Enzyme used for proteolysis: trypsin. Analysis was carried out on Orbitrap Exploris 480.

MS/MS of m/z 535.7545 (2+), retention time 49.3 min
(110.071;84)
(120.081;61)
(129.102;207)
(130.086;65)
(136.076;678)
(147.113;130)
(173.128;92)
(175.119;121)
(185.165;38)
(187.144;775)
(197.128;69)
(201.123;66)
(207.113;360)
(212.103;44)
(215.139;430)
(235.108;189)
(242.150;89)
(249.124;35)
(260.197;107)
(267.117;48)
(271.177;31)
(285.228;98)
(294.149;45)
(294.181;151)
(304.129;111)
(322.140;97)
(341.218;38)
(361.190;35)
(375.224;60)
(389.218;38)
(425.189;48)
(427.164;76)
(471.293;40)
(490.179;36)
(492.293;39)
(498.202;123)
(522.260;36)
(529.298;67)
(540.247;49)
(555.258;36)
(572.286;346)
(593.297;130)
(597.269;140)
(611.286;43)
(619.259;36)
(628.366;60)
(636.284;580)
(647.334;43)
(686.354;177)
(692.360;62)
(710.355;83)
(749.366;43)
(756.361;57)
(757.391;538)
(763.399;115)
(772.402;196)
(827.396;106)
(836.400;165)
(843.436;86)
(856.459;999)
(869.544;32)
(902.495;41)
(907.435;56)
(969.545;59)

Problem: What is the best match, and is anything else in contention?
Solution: YASLPNMM(+15.99)K
Estimated confidence: strong

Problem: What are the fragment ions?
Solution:
147.113  y1
294.149  y2
425.189  y3
636.284  y5
749.366  y6
836.400  y7
907.435  y8
235.108  b2
322.140  b3
129.102  y1-H2O
130.086  y1-NH3
361.190  y3-CH4SO
572.286  y5-CH4SO
619.259  y5-NH3
772.402  y7-CH4SO
843.436  y8-CH4SO
304.129  b3-H2O
207.113  a2
490.179  internal PNMM(+15.99)
136.076  Y immonium

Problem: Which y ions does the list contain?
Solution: y1, y2, y3, y5, y6, y7 and y8.

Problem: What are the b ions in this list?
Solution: b2 and b3.

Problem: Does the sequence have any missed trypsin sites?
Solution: It has none.

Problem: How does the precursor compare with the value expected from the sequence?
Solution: The theoretical value, m/z 535.7541, yields a relative error of +0.8 ppm.